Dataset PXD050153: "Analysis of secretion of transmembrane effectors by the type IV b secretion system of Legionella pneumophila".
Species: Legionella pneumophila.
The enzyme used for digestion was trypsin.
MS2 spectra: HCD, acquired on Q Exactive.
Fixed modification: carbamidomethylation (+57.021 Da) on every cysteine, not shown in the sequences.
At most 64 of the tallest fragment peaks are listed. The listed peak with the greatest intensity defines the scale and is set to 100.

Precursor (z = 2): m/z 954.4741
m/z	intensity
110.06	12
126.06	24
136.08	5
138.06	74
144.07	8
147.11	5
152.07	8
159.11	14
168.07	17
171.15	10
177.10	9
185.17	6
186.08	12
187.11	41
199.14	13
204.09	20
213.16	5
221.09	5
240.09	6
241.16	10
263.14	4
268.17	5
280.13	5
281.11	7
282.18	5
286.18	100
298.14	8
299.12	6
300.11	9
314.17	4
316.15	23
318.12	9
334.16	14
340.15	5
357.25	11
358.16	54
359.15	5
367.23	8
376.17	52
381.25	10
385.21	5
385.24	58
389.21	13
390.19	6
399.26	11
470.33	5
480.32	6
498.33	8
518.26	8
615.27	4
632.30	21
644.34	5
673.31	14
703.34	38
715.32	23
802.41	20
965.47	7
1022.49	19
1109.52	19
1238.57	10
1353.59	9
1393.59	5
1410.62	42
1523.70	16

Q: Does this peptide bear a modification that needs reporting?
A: No.

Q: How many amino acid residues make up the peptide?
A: 18 residues long.

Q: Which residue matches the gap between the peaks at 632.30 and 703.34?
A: Difference 71.04, in line with alanine (A) (residue mass 71.04).

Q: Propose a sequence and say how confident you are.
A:
1. SVVVLGDESGYVANENQK 99%

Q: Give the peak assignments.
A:
- Y immonium, 136.08
- y_1, 147.11
- a_2, 159.11
- internal VV-CO, 171.15
- internal VL-CO, 185.17
- b_2, 187.11
- internal VV, 199.14
- internal VL, 213.16
- internal GY, 221.09
- internal YV, 263.14
- b_3-H2O, 268.17
- b_3, 286.18
- a_4, 357.25
- b_4-H2O, 367.23
- internal VLGD, 385.21
- b_4, 385.24
- y_3, 389.21
- a_5, 470.33
- b_5-H2O, 480.32
- b_5, 498.33
- y_4, 518.26
- y_5-NH3, 615.27
- y_5, 632.30
- y_6, 703.34
- y_7, 802.41
- y_8, 965.47
- y_9, 1022.49
- y_10, 1109.52
- y_11, 1238.57
- y_12, 1353.59
- y_13-NH3, 1393.59
- y_13, 1410.62
- y_14, 1523.70

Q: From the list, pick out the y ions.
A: y1, y3, y4, y5, y6, y7, y8, y9, y10, y11, y12, y13 and y14.

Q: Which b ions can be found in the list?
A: b2, b3, b4 and b5.

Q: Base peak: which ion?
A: m/z 286.18 is assigned as b_3, that is, the first 3 residues (SVV), charge 1+.

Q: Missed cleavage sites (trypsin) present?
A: No missed sites.